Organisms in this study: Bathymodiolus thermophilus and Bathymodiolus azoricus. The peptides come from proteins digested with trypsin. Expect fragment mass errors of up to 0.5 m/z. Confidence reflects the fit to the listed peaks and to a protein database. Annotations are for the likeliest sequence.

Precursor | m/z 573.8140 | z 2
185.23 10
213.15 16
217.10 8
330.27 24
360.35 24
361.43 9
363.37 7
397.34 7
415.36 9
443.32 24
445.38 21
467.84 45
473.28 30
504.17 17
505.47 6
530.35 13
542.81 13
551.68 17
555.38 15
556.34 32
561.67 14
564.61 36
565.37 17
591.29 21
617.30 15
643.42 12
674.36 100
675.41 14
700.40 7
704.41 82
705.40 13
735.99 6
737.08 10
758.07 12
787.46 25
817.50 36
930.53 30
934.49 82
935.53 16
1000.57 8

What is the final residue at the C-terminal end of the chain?
The residue is lysine (K).

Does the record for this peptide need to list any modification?
None.

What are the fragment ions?
b2 = 217.10; b3 = 330.27; y3 = 363.37; a4 = 415.36; b4 = 443.32; b5 = 556.34; precursor-H2O++ = 564.61; y5 = 591.29; a6 = 643.42; y6 = 704.41; y6 isotope = 705.40; y7 = 817.50; y8 = 930.53; b9 = 1000.57

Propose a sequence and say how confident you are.
TDLILDLSEK - 0.90 / SNQLSSRVQK - 0.05

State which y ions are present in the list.
y3, y5, y6, y7 and y8.

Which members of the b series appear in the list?
b2, b3, b4, b5 and b9.